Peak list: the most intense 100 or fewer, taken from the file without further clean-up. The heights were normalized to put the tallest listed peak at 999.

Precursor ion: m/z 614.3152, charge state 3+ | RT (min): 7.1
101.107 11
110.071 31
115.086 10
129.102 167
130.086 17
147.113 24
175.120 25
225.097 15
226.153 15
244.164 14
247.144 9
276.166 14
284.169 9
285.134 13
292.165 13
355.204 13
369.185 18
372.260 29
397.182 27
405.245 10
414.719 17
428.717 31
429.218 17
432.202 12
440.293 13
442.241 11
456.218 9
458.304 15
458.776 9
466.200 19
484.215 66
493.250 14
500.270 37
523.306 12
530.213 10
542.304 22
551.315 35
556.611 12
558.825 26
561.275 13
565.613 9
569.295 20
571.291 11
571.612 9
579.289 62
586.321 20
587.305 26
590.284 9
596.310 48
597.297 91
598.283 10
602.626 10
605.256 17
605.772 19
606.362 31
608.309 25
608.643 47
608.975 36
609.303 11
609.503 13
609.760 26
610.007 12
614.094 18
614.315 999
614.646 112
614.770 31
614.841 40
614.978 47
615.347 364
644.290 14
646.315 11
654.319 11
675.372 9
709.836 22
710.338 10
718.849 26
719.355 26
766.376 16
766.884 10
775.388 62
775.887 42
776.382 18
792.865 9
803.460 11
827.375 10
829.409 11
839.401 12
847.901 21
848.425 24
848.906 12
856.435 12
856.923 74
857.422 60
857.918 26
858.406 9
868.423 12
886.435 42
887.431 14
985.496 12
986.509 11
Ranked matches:
* KYIEQGHVGGKGSESHK, almost certain, 99%
Bonds covered: 11 of 16 | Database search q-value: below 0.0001 | Taxon: Akkermansia muciniphila | Neutral mass: 1839.924 Da | Order not fixed by the main ion series: G6-H7, G10-K11, G12-S15
Peak assignments: 101.107 a(1)+ | 110.071 imm. H | 129.102 y(1)-H2O+ | 130.086 y(1)-NH3+ | 147.113 y(1)+ | 284.169 y(2)+ | 285.134 y(5)-H2O++ | 292.165 b(2)+ | 405.245 b(3)+ | 428.717 b(7)++ | 429.218 b(7)++ iso1 | 493.250 y(10)++ | 571.612 y(16)+++ | 590.284 y(12)++ | 608.309 prec-H2O+++ | 608.643 prec-NH3+++ | 608.975 prec-NH3+++ iso1 | 614.315 prec+++ | 614.646 prec+++ iso1 | 614.978 prec+++ iso2 | 644.290 y(6)+ | 654.319 y(13)++ | 709.836 y(14)-H2O++ | 710.338 y(14)-H2O++ iso1 | 718.849 y(14)++ | 719.355 y(14)++ iso1 | 766.376 y(15)-H2O++ | 766.884 y(15)-H2O++ iso1 | 775.388 y(15)++ | 775.887 y(15)++ iso1 | 776.382 y(15)++ iso2 | 829.409 y(8)+ | 839.401 b(7)-NH3+ | 847.901 b(16)++ | 848.425 y(16)-NH3++ | 856.435 b(7)+ | 856.923 y(16)++ | 857.422 y(16)++ iso1 | 857.918 y(16)++ iso2 | 868.423 y(9)-H2O+ | 886.435 y(9)+ | 887.431 y(9)+ iso1 | 985.496 y(10)+

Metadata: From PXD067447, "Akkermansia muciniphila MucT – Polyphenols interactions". The sample originates from Akkermansia muciniphila ATCC BAA-835. Experimental condition: strain: MucT (ATCC BAA-835); material: cells; medium: basal medium; treatment: vehicle control; time: 21 h. enzyme=trypsin. Peptides were fragmented with HCD and the spectra were recorded on Orbitrap Exploris 480.